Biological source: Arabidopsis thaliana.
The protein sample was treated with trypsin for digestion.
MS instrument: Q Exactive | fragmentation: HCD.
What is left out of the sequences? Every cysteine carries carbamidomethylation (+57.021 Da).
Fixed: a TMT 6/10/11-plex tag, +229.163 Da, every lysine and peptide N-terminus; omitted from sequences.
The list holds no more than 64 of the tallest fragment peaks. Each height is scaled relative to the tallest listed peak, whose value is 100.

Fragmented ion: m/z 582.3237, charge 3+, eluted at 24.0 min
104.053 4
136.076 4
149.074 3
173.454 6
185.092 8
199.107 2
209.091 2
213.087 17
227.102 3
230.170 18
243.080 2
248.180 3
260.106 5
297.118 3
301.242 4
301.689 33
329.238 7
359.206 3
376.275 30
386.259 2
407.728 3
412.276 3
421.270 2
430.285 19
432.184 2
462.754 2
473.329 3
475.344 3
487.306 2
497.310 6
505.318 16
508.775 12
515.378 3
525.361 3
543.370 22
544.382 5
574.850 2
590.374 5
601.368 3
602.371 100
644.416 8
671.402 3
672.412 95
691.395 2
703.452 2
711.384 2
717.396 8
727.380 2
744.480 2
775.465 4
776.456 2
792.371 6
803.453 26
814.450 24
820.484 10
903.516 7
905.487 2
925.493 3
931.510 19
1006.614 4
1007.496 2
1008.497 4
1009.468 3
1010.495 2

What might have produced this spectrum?
VTIEMQPDPEK
Certainty: 99%

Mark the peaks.
M immonium (104.053), int(PD-CO) (185.092), int(PE-CO) (199.107), int(PE-H2O) (209.091), int(PD) (213.087), int(PE) (227.102), intact tag (230.170), int(MQ) (260.106), a1+ (301.242), y3++ (301.689), b1+ (329.238), y4++ (359.206), y1+ (376.275), y5++ (407.728), b2-H2O+ (412.276), b2+ (430.285), y6-H2O++ (462.754), y2-H2O+ (487.306), y2+ (505.318), a3+ (515.378), b3-H2O+ (525.361), b3+ (543.370), y3+ (602.371), a4+ (644.416), b4+ (672.412), y4+ (717.396), b5+ (803.453), y5+ (814.450), a6+ (903.516), b6+ (931.510)